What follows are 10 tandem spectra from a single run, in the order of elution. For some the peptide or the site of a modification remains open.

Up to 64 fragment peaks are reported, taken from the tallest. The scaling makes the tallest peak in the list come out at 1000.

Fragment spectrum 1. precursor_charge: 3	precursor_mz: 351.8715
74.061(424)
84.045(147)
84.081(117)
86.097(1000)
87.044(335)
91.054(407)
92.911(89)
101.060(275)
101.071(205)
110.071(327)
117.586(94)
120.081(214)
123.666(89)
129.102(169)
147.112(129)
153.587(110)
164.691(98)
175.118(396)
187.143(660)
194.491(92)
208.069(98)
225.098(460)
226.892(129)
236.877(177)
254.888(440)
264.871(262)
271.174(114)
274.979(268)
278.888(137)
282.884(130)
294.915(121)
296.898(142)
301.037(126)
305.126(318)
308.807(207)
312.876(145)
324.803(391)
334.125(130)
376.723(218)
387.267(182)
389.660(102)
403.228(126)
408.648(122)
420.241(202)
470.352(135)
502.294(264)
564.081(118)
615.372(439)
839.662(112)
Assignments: {"74.06": "a1", "86.10": "imm(L/I)", "110.07": "imm(H)", "175.12": "y1", "187.14": "a2", "271.17": "y2-17", "376.72": "y6^2", "387.27": "y3", "420.24": "y7^2", "502.29": "y4", "615.37": "y5"}
Candidates, best first: {"TISHLDVLR": "99%"}
Theoretical neutral mass: 1052.5978 Da
Mass error: -4.9 ppm
Measured neutral mass: 1052.593 Da

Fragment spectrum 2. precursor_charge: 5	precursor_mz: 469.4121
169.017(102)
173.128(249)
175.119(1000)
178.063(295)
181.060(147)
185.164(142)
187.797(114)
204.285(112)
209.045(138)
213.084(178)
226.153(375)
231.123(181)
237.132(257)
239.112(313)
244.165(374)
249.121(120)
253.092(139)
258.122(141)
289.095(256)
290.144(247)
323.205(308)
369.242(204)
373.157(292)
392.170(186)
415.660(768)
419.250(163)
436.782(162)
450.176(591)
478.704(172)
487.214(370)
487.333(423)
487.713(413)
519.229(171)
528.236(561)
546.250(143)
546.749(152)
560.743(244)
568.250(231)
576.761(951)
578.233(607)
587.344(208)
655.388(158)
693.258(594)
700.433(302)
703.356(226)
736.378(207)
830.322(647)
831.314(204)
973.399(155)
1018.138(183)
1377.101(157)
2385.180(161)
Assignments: {"175.12": "y1", "226.15": "int(PK)", "237.13": "int(HV)", "249.12": "int(TF)", "253.09": "int(HD)", "289.10": "b2", "290.14": "y2", "323.21": "int(PPK)", "373.16": "b6^2", "415.66": "y7^2", "450.18": "y3", "478.70": "b8-17^2", "487.21": "b8^2", "487.71": "b8^2 M+1", "519.23": "y9-18^2", "528.24": "y9^2", "560.74": "b9^2", "568.25": "y10-17^2", "576.76": "y10^2", "578.23": "y5", "693.26": "y6", "830.32": "y7"}
Candidates, best first: {"C[Carbamidomethyl]QATFHVEFAPPKHDGAC[Carbamidomethyl]DR": "99%"}
Theoretical neutral mass: 2342.0321 Da
Mass error: -3.4 ppm
Measured neutral mass: 2342.024 Da

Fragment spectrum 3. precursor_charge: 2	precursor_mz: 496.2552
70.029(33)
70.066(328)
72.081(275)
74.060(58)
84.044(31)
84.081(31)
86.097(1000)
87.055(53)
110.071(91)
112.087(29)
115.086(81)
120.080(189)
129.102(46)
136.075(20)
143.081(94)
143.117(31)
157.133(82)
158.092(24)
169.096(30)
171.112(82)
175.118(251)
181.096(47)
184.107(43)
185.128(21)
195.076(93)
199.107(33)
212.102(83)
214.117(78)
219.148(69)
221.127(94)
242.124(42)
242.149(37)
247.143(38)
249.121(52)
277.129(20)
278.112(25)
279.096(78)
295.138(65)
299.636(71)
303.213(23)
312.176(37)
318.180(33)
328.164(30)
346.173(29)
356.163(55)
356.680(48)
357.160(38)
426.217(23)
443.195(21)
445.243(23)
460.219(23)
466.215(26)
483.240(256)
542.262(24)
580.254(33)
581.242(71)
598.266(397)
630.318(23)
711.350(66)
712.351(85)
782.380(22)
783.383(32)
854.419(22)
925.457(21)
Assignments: {"84.04": "imm(E-18)", "86.10": "imm(L/I)", "112.09": "imm(R-17)", "158.09": "y1-17", "175.12": "y1", "242.15": "b2", "426.22": "b4-18"}
Candidates, best first: {"QLAMMLER": "75%", "anything else": "25%"}
Measured neutral mass: 990.496 Da

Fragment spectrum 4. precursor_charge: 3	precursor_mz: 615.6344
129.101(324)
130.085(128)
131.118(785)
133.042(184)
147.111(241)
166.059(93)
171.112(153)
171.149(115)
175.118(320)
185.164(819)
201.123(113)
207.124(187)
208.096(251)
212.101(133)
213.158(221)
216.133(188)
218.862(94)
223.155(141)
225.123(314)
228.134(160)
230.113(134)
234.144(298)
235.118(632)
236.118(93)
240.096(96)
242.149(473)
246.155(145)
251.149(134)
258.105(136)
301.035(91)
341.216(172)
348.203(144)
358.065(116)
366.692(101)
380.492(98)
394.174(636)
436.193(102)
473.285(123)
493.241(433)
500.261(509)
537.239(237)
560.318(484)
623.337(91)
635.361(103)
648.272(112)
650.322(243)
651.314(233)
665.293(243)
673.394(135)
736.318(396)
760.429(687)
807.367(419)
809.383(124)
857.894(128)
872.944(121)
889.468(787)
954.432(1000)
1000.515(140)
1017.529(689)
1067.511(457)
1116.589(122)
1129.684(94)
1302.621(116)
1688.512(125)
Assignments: {"129.10": "y1-18", "130.09": "y1-17", "133.04": "imm(C(cam))", "147.11": "y1", "216.13": "y2-18", "225.12": "b2-17", "234.14": "y2", "242.15": "b2", "348.20": "int(PHI)", "394.17": "y3", "436.19": "int(SNPH)", "493.24": "y4", "648.27": "y6-17", "651.31": "y12^2", "665.29": "y6", "736.32": "y7", "807.37": "y8", "857.89": "y16-17^2", "954.43": "y9", "1067.51": "y10"}
Candidates, best first: {"LQTSNPHIFAAGDVC[Carbamidomethyl]SK": "99%"}
Theoretical neutral mass: 1843.8887 Da
Mass error: -4.0 ppm
Measured neutral mass: 1843.881 Da
Likely interfering peptide: IVQESLSNIAR, charge 2, m/z 615.34; its peaks: y1 175.12, b2 213.16, y2 246.16, b3 341.22, y6 673.39, y7 760.43, y8 889.47, y9 1017.53, y10 1116.59

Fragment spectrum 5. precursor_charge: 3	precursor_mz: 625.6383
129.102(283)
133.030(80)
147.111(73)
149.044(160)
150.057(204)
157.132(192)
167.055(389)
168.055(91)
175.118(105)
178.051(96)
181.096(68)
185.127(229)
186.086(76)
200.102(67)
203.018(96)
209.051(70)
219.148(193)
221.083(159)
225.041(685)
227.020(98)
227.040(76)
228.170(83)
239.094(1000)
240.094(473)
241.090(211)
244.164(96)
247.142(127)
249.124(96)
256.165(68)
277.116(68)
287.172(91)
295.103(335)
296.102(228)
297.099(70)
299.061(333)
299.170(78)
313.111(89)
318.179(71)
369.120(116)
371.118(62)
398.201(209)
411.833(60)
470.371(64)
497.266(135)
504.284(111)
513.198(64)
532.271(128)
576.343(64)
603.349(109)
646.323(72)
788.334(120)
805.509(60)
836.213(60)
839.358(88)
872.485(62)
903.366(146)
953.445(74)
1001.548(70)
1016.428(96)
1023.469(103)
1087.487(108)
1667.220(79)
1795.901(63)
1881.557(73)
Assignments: {"157.13": "a2", "175.12": "y1", "185.13": "b2", "603.35": "b6", "788.33": "y6", "839.36": "y7-64", "903.37": "y7", "1016.43": "y8", "1087.49": "y9"}
Candidates, best first: {"LAFVATGQALDEEM[Oxidation]AHR": "90%"}
Theoretical neutral mass: 1873.8992 Da
Mass error: -3.3 ppm
Measured neutral mass: 1873.893 Da

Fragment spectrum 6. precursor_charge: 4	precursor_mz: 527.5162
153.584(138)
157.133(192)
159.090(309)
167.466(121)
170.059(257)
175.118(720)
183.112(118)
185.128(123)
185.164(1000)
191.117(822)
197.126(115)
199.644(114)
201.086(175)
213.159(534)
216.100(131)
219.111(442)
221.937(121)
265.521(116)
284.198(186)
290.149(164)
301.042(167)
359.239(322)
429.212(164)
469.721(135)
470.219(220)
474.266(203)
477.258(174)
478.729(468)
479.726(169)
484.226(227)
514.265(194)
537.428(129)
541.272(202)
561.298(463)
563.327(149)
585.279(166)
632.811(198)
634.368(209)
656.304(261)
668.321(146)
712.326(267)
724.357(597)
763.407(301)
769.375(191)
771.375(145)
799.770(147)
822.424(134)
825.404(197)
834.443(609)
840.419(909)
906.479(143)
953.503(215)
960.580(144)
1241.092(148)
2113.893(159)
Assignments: {"175.12": "y1", "359.24": "y3", "469.72": "b8-18^2", "470.22": "b8-17^2", "474.27": "y4", "478.73": "b8^2", "561.30": "y5", "585.28": "b10^2", "632.81": "b11-18^2", "668.32": "y12-18^2", "724.36": "y6", "825.40": "y7"}
Candidates, best first: {"KM[Oxidation]IDHLSDVNLTYSDLAR": "90%"}
Theoretical neutral mass: 2106.0416 Da
Mass error: -2.8 ppm
Measured neutral mass: 2106.036 Da

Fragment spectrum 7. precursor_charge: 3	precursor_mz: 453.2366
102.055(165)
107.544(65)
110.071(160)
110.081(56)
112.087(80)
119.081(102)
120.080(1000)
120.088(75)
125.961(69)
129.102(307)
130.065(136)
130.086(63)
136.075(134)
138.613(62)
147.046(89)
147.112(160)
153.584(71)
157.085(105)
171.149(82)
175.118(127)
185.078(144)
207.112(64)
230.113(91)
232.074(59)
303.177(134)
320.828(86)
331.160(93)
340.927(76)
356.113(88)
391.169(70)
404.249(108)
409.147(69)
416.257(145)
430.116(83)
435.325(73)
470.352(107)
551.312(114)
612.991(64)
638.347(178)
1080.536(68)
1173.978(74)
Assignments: {"102.06": "imm(E)", "120.08": "imm(F)", "129.10": "y1-18", "130.09": "y1-17", "147.11": "y1", "331.16": "b3", "404.25": "y4", "551.31": "y5", "638.35": "y6"}
Candidates, best first: {"KSDLEFSFSGLK": "90%"}
Theoretical neutral mass: 1356.6925 Da
Mass error: -3.4 ppm
Measured neutral mass: 1356.688 Da

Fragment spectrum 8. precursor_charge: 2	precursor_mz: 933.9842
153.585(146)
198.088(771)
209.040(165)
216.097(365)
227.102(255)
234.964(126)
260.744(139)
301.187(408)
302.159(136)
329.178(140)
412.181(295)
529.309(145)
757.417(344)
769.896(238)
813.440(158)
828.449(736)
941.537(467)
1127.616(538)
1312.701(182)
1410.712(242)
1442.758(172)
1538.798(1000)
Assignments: {"198.09": "b3-18", "216.10": "b3", "227.10": "int(PE)", "301.19": "a4", "329.18": "b4", "412.18": "int(PENA)", "529.31": "y4", "757.42": "y6", "769.90": "y13^2", "828.45": "y7", "941.54": "y8", "1127.62": "y9", "1312.70": "y11", "1538.80": "y13"}
Candidates, best first: {"ASGLPENAWIAVERPEK": "99%"}
Theoretical neutral mass: 1865.9636 Da
Mass error: -5.2 ppm
Measured neutral mass: 1865.954 Da

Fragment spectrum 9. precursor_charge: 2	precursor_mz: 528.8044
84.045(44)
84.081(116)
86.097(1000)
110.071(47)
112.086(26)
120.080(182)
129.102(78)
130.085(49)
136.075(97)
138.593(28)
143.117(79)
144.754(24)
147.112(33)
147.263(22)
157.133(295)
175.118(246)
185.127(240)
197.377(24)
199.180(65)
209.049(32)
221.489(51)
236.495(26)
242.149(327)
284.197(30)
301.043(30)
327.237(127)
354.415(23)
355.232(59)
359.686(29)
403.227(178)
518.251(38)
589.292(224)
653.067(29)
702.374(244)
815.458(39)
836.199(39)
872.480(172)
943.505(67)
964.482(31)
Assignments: {"86.10": "imm(L/I)", "112.09": "imm(R-17)", "157.13": "a2", "175.12": "y1", "185.13": "b2", "242.15": "b3", "284.20": "int(GLI)", "327.24": "a4", "355.23": "b4", "403.23": "y3", "518.25": "y4", "589.29": "y5", "702.37": "y6", "815.46": "y7", "872.48": "y8"}
Candidates, best first: {"LAGLIADLDR": "99%"}
Theoretical neutral mass: 1055.5975 Da
Mass error: -3.1 ppm
Measured neutral mass: 1055.594 Da

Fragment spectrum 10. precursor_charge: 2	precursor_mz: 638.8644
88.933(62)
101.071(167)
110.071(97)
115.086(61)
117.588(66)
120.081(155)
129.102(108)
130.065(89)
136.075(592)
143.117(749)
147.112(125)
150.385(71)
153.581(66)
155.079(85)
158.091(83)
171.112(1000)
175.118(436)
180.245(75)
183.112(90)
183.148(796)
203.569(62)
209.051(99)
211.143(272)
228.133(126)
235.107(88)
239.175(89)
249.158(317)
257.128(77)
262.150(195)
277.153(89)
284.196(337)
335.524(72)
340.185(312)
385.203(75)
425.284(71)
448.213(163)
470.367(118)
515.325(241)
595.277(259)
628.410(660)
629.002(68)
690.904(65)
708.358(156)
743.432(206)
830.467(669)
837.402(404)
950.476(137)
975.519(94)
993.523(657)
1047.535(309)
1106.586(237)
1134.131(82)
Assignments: {"136.08": "imm(Y)", "143.12": "a2", "158.09": "y1-17", "171.11": "b2", "175.12": "y1", "249.16": "int(LY-28)", "277.15": "int(LY)", "284.20": "b3", "515.33": "y5", "628.41": "y6", "743.43": "y7", "830.47": "y8", "975.52": "y9-18", "993.52": "y9"}
Candidates, best first: {"AVLYSDLGLVAR": "99%"}
Theoretical neutral mass: 1275.7187 Da
Mass error: -3.5 ppm
Measured neutral mass: 1275.714 Da
Likely interfering peptide: GAVPIELFGESR, charge 2, m/z 637.84; its peaks: b3 228.13, y2 262.15, y4 448.21, y5 595.28, y6 708.36, y7 837.40, y9 1047.54

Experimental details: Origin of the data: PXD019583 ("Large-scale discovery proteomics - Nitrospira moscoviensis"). The sample was sourced from Nitrospira moscoviensis. The sample: run type: fraction series; strain: M-1; genome: NZ_CP011801.1; material: cells; medium: NOB mineral salts medium with nitrite; setting: membrane bioreactor, steady state; extract: soluble protein fraction, high pH reversed-phase fractionated; fraction: high pH fraction 5. Digestion protease: trypsin. The instrument in this experiment was Q Exactive.